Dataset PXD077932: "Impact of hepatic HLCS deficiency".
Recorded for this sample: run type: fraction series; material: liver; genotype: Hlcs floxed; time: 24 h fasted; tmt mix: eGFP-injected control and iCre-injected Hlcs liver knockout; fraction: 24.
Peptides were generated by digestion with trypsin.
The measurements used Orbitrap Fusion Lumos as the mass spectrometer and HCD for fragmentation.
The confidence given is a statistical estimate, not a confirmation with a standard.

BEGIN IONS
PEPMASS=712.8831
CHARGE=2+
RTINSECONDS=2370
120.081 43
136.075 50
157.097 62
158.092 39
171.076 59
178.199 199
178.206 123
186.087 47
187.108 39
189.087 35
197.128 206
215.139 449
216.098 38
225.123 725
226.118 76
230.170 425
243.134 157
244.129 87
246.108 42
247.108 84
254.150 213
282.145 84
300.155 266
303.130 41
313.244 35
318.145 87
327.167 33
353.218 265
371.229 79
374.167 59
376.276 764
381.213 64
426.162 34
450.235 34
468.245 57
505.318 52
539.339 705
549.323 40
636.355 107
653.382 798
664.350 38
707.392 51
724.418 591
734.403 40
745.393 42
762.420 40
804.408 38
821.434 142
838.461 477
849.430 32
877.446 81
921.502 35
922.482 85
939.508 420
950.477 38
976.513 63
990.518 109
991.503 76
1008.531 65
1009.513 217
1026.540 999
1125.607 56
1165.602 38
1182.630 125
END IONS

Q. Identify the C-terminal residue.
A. Lysine, symbol K.

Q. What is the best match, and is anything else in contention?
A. ELGVSTNANYK[TMT6plex], probability 0.99

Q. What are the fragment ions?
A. imm. Y at 136.075, internal GV at 157.097, internal NA-CO at 158.092, internal ST-H2O at 171.076, internal NA at 186.087, internal VS at 187.108, internal ST at 189.087, a2 at 215.139, internal TN at 216.098, b2-H2O at 225.123, internal GVS-H2O at 226.118, tag ion at 230.170, b2 at 243.134, internal GVS at 244.129, b3-H2O at 282.145, b3 at 300.155, internal STN at 303.130, internal STNA at 374.167, y1 at 376.276, b4-H2O at 381.213, b5-H2O at 468.245, y2 at 539.339, y3-NH3 at 636.355, y3 at 653.382, y4-NH3 at 707.392, y4 at 724.418, y5-NH3 at 821.434, y5 at 838.461, y6-H2O at 921.502, y6-NH3 at 922.482, y6 at 939.508, y7-H2O at 1008.531, y7-NH3 at 1009.513, y7 at 1026.540, y8 at 1125.607, y9-NH3 at 1165.602, y9 at 1182.630

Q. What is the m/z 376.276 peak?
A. What appears at m/z 376.276 is y1, namely the last residue (K), charge 1+.

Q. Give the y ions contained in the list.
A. y1, y2, y3, y4, y5, y6, y7, y8 and y9.